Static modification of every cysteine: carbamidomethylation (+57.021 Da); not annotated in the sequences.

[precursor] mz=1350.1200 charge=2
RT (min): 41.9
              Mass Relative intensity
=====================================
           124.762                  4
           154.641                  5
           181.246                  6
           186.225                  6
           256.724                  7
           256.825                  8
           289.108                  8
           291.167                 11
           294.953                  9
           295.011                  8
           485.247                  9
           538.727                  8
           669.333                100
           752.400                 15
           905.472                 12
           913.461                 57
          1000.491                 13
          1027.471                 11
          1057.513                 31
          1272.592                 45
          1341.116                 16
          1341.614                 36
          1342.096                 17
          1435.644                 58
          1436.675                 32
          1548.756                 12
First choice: MMSSASAAGTQQIYSQGSPFPSGHSGK, 90%
Mods: none; Chemical formula: C113H175N33O40S2; Calculated mass: 2698.2115 Da; Precursor error: +5.1 ppm; Protein match: Aryl hydrocarbon receptor nuclear translocator 2 (ARNT2, Q9HBZ2); Residues: 509-535; Taxon: Homo sapiens; Neutral mass: 2698.225 Da; Residues the ladder does not order: M1-Q12, S15-Q16, P19-F20, P21-S22, G23-H24, S25-K27
Annotation: {"291.167": "y(3)", "485.247": "y(5)", "669.333": "y(7)", "913.461": "y(9)", "1000.491": "y(10)", "1057.513": "y(11)", "1272.592": "y(13)", "1435.644": "y(14)", "1548.756": "y(15)", "1341.116": "p-H2O++", "1341.614": "p-NH3++"}

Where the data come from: Sample organism: Homo sapiens. Peptides were produced with trypsin as the protease. MS2 fragmentation method: HCD.